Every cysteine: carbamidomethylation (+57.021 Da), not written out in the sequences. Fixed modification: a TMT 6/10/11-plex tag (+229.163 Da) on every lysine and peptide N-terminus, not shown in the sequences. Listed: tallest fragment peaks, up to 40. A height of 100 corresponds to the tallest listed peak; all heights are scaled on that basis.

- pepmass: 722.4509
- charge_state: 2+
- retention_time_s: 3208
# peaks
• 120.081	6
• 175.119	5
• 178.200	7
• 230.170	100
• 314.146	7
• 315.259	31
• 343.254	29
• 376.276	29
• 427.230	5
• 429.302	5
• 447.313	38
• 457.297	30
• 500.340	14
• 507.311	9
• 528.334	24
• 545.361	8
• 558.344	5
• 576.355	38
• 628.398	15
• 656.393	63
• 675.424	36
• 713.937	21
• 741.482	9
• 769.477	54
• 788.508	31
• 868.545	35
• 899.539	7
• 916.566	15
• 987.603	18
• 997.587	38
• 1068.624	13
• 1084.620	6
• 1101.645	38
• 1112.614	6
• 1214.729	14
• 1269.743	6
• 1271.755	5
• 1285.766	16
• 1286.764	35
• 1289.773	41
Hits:
1. INAQLVEAK (99%)
Mods: only the fixed ones; Chemical formula: C59[13C]8H116N14[15N]2O18; Theoretical neutral mass: 1442.8863 Da; Precursor error: +0.7 ppm; Share of listed intensity explained: 83%; Backbone bonds with an ion: 8 of 8; Protein: Phospholipid-transporting ATPase 11C (Atp11c, Q9QZW0); Protein's organism: Mus musculus; Neutral mass: 1442.887 Da; Stretches of unproven order: none
Matched peaks:
| m/z | ion |
|---|---|
| 230.170 | whole tag |
| 314.146 | internal-NAQ |
| 315.259 | a1 |
| 343.254 | b1 |
| 376.276 | y1 |
| 427.230 | internal-NAQL |
| 429.302 | a2 |
| 447.313 | y2 |
| 457.297 | b2 |
| 500.340 | a3 |
| 528.334 | b3 |
| 558.344 | y3-H2O |
| 576.355 | y3 |
| 628.398 | a4 |
| 656.393 | b4 |
| 675.424 | y4 |
| 713.937 | prec-NH3++ |
| 741.482 | a5 |
| 769.477 | b5 |
| 788.508 | y5 |
| 868.545 | b6 |
| 899.539 | y6-NH3 |
| 916.566 | y6 |
| 987.603 | y7 |
| 997.587 | b7 |
| 1068.624 | b8 |
| 1084.620 | y8-NH3 |
| 1101.645 | y8 |

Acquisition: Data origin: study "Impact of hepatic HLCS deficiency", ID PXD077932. Species sampled: Mus musculus. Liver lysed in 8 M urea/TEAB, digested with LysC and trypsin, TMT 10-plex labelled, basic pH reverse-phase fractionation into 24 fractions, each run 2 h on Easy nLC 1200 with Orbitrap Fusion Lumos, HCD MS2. Sample conditions: run type: fraction series; material: liver; genotype: Hlcs floxed; time: 24 h fasted; tmt mix: eGFP-injected control and iCre-injected Hlcs liver knockout; fraction: 7. Peptides were generated by digestion with trypsin. Spectra from Orbitrap Fusion Lumos, fragmentation method HCD.